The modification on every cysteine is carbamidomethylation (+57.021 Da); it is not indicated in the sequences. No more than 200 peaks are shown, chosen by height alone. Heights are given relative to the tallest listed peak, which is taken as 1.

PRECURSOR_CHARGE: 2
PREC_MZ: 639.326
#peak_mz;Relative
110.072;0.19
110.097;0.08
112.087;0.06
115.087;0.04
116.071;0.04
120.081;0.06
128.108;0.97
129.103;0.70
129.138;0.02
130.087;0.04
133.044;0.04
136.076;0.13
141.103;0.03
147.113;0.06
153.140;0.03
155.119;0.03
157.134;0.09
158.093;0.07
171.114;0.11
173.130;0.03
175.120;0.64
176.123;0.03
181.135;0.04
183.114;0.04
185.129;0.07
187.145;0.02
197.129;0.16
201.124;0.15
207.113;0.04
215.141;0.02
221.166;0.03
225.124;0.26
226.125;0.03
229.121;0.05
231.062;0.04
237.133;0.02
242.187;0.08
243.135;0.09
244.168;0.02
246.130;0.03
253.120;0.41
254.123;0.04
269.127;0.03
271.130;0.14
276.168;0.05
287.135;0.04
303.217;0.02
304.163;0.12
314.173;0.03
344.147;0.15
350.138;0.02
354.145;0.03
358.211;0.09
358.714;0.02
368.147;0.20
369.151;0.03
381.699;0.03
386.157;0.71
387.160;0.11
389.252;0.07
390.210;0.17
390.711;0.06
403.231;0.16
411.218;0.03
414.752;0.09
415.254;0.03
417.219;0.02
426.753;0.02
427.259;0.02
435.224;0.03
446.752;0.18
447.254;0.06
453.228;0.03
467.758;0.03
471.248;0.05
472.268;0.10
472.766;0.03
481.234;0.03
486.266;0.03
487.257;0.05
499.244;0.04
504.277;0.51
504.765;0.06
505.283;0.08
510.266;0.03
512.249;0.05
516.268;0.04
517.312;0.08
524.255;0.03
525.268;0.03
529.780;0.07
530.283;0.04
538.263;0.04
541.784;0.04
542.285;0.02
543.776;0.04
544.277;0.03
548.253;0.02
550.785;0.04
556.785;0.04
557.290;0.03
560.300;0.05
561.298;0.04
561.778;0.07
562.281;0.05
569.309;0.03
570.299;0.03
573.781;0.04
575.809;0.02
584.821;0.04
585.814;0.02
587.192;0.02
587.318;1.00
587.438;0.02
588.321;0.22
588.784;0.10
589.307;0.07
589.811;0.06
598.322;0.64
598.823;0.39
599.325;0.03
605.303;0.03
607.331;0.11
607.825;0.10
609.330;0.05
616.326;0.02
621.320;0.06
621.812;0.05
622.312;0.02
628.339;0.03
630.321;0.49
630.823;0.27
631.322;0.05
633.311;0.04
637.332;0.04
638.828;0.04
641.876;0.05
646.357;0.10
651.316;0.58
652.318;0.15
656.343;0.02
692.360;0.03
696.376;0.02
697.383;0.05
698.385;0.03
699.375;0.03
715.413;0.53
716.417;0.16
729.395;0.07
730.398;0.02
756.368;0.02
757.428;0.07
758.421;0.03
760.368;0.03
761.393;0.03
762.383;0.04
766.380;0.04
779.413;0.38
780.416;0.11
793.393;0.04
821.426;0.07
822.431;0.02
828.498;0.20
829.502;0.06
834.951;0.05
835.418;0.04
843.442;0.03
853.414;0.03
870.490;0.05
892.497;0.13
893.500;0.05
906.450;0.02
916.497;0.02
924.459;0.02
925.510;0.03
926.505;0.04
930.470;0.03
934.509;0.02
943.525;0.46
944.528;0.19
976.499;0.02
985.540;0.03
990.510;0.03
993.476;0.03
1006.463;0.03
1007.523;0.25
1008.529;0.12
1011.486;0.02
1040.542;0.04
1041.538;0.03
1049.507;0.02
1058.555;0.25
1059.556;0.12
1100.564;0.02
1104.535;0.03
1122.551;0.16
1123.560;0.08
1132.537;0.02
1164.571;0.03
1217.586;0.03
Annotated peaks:
m/z 112.087: immonium R-NH3
m/z 128.108: a1
m/z 158.093: y1-NH3
m/z 173.130: internal TV-CO
m/z 175.120: y1
m/z 176.123: y1+i
m/z 183.114: internal TV-H2O
m/z 201.124: internal TV
m/z 229.121: internal DL
m/z 231.062: internal DD
m/z 242.187: internal LK
m/z 243.135: a2
m/z 253.120: b2-H2O
m/z 254.123: b2-H2O+i
m/z 271.130: b2
m/z 287.135: y2-NH3
m/z 304.163: y2
m/z 314.173: b5^2
m/z 344.147: internal DDL
m/z 358.211: y6-CH4SO^2
m/z 358.714: y6-CH4SO^2+i
m/z 368.147: b3-H2O
m/z 369.151: b3-H2O+i
m/z 381.699: y6-NH3^2
m/z 386.157: b3
m/z 387.160: b3+i
m/z 390.210: y6^2
m/z 390.711: y6^2+i
m/z 403.231: y3
m/z 414.752: y7-CH4SO^2
m/z 415.254: y7-CH4SO^2+i
m/z 446.752: y7^2
m/z 447.254: y7^2+i
m/z 471.248: a4
m/z 481.234: b4-H2O
m/z 486.266: y4-H2O
m/z 487.257: y4-NH3
m/z 499.244: b4
m/z 504.277: y4
m/z 505.283: y4+i
m/z 529.780: y9-CH4SO^2
m/z 530.283: y9-CH4SO^2+i
m/z 561.778: y9^2
m/z 562.281: y9^2+i
m/z 587.318: y5-CH4SO
m/z 588.321: y5-CH4SO+i
m/z 607.331: prec-CH4SO^2
m/z 609.330: b5-H2O
m/z 630.321: prec-H2O^2
m/z 630.823: prec-H2O^2+i
m/z 631.322: prec-H2O^2+2i
m/z 633.311: y5-H2O
m/z 651.316: y5
m/z 652.318: y5+i
m/z 715.413: y6-CH4SO
m/z 716.417: y6-CH4SO+i
m/z 756.368: b6-H2O
m/z 762.383: y6-NH3
m/z 779.413: y6
m/z 780.416: y6+i
m/z 828.498: y7-CH4SO
m/z 829.502: y7-CH4SO+i
m/z 892.497: y7
m/z 893.500: y7+i
m/z 943.525: y8-CH4SO
m/z 944.528: y8-CH4SO+i
m/z 1007.523: y8
m/z 1008.529: y8+i
m/z 1058.555: y9-CH4SO
m/z 1059.556: y9-CH4SO+i
m/z 1104.535: y9-H2O
m/z 1122.551: y9
m/z 1123.560: y9+i
Leading candidate: [Acetyl]-LDDLKM[Oxidation]TVER
Probability correct: 0.90
PTMs: acetylation on the N-terminus and oxidation on M6 | Protein match: Laminin subunit gamma-2 (LAMC2, Q13753) | Protein positions: 695-704 | Organism: Homo sapiens | Precursor neutral mass: 1276.637 Da | Order not shown by the fragments: none

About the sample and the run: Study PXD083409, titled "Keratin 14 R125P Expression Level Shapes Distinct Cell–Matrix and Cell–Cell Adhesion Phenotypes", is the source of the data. Sample species: Homo sapiens. Protein cleavage by trypsin. MS/MS acquired on Q Exactive HF.